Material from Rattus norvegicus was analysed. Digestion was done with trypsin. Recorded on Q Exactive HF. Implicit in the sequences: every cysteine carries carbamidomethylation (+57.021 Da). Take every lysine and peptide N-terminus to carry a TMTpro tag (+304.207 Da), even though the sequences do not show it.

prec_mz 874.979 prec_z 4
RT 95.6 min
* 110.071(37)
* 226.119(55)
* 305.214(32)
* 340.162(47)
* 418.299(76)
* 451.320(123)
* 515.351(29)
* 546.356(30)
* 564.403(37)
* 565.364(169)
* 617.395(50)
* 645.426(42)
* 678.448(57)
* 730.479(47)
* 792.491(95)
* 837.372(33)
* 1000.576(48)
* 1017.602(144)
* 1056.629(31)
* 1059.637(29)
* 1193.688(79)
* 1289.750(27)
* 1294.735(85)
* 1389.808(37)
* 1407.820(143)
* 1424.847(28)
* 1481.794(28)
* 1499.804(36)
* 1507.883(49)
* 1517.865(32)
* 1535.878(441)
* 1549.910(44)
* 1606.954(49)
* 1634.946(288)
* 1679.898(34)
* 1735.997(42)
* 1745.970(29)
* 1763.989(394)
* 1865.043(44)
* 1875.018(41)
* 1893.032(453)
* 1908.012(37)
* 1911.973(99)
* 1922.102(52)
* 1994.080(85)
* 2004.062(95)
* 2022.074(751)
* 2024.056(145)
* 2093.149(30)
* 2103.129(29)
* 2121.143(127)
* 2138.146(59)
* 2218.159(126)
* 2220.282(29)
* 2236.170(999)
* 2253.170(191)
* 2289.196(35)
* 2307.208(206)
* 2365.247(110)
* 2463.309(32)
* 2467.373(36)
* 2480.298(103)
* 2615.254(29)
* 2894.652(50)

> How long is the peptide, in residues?
27 residues in total.

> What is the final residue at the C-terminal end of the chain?
That is lysine (K).

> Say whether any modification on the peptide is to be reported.
No modification to report.

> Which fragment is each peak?
ion	m/z
y1 +K	451.320
y2 +N	565.364
y3 +I	678.448
y4 +N	792.491
y6 +PQ	1017.602
b3 +AVA	546.356
b4 +A	617.395
b5 +L	730.479
b8 +SEI	1059.637
b12	1499.804
b16	1911.973
b18 +LL	2138.146
b19 +D	2253.170
b21 +LN	2480.298
y6-NH3	1000.576
b12-H2O	1481.794
int NPQ	340.162
imm. H	110.071
tag ion	305.214

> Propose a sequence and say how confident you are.
1) AVAALSEISESHPNSNLLDLNPQNINK - 0.99

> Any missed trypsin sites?
None were missed.

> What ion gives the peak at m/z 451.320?
m/z 451.320, ion y1, the last residue (K), charge 1+.